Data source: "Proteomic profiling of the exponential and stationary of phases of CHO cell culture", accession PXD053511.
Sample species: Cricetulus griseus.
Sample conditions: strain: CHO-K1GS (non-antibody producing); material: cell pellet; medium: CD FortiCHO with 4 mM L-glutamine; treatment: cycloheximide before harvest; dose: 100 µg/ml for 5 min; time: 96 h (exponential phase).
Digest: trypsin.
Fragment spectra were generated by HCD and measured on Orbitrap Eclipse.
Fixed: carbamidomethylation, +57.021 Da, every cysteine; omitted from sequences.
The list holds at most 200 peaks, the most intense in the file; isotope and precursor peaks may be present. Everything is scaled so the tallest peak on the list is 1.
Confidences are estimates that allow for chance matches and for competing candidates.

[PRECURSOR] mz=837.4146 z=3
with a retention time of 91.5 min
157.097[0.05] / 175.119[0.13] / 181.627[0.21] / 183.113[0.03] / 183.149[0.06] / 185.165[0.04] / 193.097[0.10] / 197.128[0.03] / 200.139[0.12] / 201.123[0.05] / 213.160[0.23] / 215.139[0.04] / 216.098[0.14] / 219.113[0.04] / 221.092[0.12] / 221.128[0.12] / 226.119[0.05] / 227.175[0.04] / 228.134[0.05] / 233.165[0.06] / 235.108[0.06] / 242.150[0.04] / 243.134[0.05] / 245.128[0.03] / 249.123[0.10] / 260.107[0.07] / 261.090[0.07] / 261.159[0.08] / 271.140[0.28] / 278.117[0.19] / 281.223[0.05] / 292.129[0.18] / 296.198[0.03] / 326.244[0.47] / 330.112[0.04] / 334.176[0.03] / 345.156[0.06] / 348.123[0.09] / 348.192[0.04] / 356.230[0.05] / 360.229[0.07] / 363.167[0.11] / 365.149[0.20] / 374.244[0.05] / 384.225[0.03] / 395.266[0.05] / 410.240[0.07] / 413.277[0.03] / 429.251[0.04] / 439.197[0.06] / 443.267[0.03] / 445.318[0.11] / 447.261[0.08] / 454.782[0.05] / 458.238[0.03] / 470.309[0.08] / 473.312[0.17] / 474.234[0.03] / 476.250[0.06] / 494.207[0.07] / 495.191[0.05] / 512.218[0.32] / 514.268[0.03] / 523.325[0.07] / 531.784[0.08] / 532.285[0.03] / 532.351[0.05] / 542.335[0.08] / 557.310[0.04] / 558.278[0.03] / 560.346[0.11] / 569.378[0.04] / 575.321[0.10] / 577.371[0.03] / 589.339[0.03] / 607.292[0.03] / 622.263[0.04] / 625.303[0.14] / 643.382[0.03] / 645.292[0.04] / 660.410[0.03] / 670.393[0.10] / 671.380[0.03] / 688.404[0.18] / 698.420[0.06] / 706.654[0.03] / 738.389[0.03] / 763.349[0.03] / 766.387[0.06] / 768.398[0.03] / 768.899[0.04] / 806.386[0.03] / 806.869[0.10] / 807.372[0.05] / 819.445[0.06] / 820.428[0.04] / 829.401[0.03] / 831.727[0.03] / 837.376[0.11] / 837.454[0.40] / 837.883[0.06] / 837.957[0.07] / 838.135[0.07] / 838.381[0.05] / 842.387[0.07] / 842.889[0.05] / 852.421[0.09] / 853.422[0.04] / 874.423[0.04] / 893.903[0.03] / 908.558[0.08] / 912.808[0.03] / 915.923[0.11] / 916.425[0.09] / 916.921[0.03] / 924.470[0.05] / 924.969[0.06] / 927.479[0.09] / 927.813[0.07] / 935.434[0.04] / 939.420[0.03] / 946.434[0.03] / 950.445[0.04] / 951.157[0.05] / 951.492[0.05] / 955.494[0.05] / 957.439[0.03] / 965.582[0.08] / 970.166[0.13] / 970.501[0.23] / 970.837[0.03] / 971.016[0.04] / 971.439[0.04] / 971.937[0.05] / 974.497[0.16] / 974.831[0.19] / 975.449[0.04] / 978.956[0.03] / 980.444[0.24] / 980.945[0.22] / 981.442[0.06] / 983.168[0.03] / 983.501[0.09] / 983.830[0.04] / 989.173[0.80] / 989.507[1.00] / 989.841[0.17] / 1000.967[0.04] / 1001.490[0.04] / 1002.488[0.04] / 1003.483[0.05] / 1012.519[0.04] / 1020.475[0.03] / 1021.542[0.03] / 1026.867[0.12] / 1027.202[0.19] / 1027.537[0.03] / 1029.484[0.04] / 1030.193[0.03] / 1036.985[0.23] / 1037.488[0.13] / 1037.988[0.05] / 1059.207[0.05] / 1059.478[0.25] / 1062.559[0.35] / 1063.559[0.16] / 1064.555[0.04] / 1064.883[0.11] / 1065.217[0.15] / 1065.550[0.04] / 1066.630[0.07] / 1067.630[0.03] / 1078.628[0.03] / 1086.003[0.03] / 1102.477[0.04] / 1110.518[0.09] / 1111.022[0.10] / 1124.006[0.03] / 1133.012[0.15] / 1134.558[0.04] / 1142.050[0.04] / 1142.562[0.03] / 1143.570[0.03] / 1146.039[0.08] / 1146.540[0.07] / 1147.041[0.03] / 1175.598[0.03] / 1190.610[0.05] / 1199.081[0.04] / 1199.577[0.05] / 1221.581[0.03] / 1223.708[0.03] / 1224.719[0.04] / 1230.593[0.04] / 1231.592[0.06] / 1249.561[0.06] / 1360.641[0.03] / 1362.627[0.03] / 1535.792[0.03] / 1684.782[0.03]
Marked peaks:
- y1 +R, 175.119
- y7, 852.421
- y9 +PL, 1062.559
- y9^2, 531.784
- y10 +Q, 1190.610
- y13 +PFT, 1535.792
- y13^2, 768.398
- y17^2, 924.470
- b3 +MSE, 348.123
- b10, 975.449
- b3-H2O, 330.112
- b6-H2O, 645.292
- b10-H2O, 957.439
- y9^2 isotope, 532.285
- y13^2 isotope, 768.899
- y7 isotope, 853.422
- y17^2 isotope, 924.969
- y9 isotope, 1063.559
- y9 2nd isotope, 1064.555
- y9 3rd isotope, 1065.550
Possible sequences:
  MSEITTPSGAPFTQPLSSNEIFR, strong
Elemental formula: C110H172N28O37S | Mass error: +2.4 ppm | Cleavages seen: 7 of 22 | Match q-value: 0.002 | Organism: Cricetulus griseus | Measured neutral mass: 2509.222 Da | Stretches of unproven order: M1-E3, I4-T6, P7-A10, P11-T13, P15-L16, S17-F22